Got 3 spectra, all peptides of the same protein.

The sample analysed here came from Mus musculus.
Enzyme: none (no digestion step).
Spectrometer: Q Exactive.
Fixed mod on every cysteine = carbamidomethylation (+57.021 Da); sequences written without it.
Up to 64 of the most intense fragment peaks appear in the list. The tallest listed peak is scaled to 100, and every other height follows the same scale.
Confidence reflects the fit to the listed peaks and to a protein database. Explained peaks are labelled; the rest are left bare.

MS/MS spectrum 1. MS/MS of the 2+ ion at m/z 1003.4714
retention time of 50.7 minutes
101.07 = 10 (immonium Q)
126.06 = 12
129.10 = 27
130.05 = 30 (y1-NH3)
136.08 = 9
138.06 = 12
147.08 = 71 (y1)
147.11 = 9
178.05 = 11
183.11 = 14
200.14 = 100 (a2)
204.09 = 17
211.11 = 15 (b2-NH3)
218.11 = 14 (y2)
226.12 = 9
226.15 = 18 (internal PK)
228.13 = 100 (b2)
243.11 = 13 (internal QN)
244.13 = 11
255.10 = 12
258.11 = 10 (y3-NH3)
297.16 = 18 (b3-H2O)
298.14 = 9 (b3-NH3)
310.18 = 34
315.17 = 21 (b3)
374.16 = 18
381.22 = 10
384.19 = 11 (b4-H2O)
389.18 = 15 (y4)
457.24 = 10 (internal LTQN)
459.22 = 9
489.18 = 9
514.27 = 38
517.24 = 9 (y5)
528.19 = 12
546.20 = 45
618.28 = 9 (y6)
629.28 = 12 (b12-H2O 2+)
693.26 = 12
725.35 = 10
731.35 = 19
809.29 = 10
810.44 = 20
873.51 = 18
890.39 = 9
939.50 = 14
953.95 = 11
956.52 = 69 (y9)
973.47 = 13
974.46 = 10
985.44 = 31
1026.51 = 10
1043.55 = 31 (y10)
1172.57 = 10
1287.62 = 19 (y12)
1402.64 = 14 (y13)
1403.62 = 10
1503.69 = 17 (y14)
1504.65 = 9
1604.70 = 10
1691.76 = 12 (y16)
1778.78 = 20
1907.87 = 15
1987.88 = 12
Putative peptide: NLSSTTDDESPKLTQNGAQ 99%

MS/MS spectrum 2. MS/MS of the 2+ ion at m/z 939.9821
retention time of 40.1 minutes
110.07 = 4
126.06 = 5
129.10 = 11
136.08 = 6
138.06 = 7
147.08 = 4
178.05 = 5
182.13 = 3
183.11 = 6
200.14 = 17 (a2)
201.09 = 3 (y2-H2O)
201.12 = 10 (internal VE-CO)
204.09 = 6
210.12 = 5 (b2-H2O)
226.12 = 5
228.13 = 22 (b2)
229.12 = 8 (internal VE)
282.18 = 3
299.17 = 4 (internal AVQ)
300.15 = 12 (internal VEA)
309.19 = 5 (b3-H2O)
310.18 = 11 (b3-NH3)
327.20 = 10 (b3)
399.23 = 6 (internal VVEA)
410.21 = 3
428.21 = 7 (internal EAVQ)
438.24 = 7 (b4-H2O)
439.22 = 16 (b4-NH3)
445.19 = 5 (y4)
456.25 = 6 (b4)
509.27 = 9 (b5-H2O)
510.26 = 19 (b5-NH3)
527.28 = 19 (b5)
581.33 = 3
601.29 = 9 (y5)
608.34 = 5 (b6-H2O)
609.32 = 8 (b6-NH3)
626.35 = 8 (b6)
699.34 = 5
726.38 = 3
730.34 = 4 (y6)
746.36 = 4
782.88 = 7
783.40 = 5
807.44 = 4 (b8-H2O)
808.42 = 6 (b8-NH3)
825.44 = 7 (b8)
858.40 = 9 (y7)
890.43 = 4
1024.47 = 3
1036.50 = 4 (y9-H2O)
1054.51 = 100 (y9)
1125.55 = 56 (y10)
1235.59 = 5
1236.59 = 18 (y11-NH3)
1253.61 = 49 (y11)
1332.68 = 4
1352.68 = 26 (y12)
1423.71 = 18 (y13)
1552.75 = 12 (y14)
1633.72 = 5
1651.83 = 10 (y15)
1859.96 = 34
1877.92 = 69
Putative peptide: QVVEAVQAPVQERPEAE 99%

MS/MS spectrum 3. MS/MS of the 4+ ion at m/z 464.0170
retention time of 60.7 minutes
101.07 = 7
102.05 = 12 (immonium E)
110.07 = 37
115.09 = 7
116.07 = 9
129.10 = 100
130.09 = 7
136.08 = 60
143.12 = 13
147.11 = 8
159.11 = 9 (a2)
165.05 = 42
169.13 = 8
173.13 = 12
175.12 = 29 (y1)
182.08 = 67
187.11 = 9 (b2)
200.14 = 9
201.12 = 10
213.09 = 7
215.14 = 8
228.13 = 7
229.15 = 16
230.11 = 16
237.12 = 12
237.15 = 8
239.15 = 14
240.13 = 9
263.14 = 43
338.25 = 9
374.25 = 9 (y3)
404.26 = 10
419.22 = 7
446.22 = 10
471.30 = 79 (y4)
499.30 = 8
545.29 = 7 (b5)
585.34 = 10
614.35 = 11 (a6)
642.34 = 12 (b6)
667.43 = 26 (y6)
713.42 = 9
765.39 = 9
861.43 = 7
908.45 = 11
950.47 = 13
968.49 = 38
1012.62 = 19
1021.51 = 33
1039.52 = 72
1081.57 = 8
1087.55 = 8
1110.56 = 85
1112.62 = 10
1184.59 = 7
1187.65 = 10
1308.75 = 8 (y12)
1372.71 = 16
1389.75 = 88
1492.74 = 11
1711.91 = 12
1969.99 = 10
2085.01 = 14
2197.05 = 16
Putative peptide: VSEKTPVSEKTPVPAKR 99%

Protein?
Ladinin-1 (Lad1, P57016).

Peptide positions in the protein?
NLSSTTDDESPKLTQNGAQ (36-54), QVVEAVQAPVQERPEAE (98-114), VSEKTPVSEKTPVPAKR (183-199).

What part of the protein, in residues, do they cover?
10% (53 of 528 residues).